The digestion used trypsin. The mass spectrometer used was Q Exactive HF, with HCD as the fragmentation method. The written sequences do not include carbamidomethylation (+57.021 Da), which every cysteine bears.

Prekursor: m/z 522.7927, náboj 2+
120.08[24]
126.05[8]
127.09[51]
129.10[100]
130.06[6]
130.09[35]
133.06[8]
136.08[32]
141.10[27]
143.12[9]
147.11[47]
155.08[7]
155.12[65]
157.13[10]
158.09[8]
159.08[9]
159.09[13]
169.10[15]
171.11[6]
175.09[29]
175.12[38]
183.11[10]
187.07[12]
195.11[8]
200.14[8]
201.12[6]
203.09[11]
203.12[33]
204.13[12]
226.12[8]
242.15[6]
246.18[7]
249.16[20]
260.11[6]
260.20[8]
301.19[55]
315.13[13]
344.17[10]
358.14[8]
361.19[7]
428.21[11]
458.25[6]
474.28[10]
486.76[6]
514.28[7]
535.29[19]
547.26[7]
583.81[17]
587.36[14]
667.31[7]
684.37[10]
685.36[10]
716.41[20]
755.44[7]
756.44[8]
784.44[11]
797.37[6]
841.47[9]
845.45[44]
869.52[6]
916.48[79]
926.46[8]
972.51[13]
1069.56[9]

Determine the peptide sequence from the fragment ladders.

A neutral mass of 1043.571 Da follows from the precursor at m/z 522.7927 with charge 2+.

In the y series, reading runs from the C-terminus and begins at water plus a proton (19.018):
y1 175.12: +156.10 = R
y2 361.19: +186.07 = W
y3 474.28: +113.09 = L/I
y4 587.36: +113.08 = L/I
y5 716.41: +129.05 = E
y6 845.45: +129.04 = E
y7 916.48: +71.03 = A
Mass difference, last y ion to MH+: 128.10 = K

Matched to KAEELLWR, 1043.576 Da calc. The steps do not tell L from I, so the letters chosen there are not shown by the ladders.

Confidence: high, 99%
Annotation: 175.12 y1, 361.19 y2, 474.28 y3, 587.36 y4, 716.41 y5, 845.45 y6, 916.48 y7, 200.14 b2, 158.09 y1-NH3, 344.17 y2-NH3, 183.11 b2-NH3, 301.19 a3, 514.28 parent-NH3^2, 159.09 immonium W